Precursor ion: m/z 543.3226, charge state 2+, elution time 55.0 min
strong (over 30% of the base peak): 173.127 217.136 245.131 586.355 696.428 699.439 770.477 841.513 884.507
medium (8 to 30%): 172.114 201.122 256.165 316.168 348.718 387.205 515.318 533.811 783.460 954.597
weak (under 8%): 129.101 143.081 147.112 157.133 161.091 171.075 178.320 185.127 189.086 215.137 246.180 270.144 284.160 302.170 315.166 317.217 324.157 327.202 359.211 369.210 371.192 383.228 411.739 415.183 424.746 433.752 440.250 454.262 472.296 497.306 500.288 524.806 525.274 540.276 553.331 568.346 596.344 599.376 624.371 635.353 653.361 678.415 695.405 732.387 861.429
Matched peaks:
y1-18	129.101
AA internal	143.081
y1	147.112
LA-28 internal	157.133
LA internal	185.127
a2	217.136
b2	245.131
y2	246.180
LAA internal	256.165
APT internal	270.144
b3	316.168
y3	317.217
AALA internal	327.202
a4	359.211
PTAV internal	369.210
LAPT internal	383.228
b4	387.205
a5	472.296
y5-18	497.306
b5	500.288
y5	515.318
y6-18	568.346
y6	586.355
y7	699.439
y8	770.477
y9	841.513
y10	954.597
Possible peptides:
  MLAALAPTAVK, 99%
Modified residues: none
Monoisotopic mass: 1084.6315 Da
Mass error: -0.7 ppm
Bonds covered: 9 of 10
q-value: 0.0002
Residues whose order the peaks leave open: P7-T8

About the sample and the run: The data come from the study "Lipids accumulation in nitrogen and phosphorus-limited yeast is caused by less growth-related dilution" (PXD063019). The study covers Yarrowia lipolytica and Rhodotorula toruloides. The sample: strain: IFO0880; material: cells; method: label-free data-dependent acquisition, Orbitrap Fusion Lumos. Protease: trypsin. How were the ions fragmented? By HCD.